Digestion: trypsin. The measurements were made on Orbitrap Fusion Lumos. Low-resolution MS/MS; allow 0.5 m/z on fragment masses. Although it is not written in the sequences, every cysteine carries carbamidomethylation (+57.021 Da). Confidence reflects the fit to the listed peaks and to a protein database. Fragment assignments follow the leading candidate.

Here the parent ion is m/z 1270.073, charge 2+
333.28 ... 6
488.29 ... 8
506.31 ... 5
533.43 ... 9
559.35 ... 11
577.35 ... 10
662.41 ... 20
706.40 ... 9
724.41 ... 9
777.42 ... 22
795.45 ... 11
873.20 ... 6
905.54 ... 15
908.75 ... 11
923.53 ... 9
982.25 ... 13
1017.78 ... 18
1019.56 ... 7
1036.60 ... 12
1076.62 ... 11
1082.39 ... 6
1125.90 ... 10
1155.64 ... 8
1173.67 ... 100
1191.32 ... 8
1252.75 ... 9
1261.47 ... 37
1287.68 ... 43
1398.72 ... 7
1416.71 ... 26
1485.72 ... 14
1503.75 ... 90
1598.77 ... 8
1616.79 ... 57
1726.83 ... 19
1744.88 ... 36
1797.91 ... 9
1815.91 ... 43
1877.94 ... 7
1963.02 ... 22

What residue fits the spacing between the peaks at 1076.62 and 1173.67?
Observed 97.05, residue mass 97.05, matched to proline (P).

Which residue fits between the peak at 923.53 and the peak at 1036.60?
Taking the difference yields 113.07, in agreement with leucine or isoleucine (L/I), residue mass 113.08.

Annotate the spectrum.
333.28 (y3 +SAR), 533.43 (y5 +AE), 662.41 (y6 +E), 905.54 (y8 +KD), 1076.62 (y10 +GN), 1173.67 (y11 +P), 1287.68 (y12 +N), 1416.71 (y13 +E), 1503.75 (y14 +S), 1616.79 (y15 +L), 1744.88 (y16 +Q), 1815.91 (y17 +A), 908.75 (y17++), 1963.02 (y18 +F), 982.25 (y18++), 1017.78 (y19++ +A), 1082.39 (y20++ +E), 1125.90 (y21++ +S), 1191.32 (y22++ +M), 506.31 (b5), 577.35 (b6 +A), 724.41 (b7 +F), 795.45 (b8 +A), 923.53 (b9 +Q), 1036.60 (b10 +L), 1252.75 (b12 +SE), 1877.94 (b18), 1155.64 (y11-H2O), 1398.72 (y13-H2O), 1485.72 (y14-H2O), 1598.77 (y15-H2O), 1726.83 (y16-H2O), 1797.91 (y17-H2O), 488.29 (b5-H2O), 559.35 (b6-H2O), 706.40 (b7-H2O), 777.42 (y7 or b8-H2O), 1261.47 (p-H2O++)

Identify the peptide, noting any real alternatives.
#1 SAMSEAFAQLSENPGNKDEAESAR (very high, 99%)

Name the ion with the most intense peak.
m/z 1173.67, ion y11, the last 11 residues (PGNKDEAESAR), charge 1+.

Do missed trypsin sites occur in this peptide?
1, namely after K17.

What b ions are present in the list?
b5, b6, b7, b8, b9, b10, b12 and b18.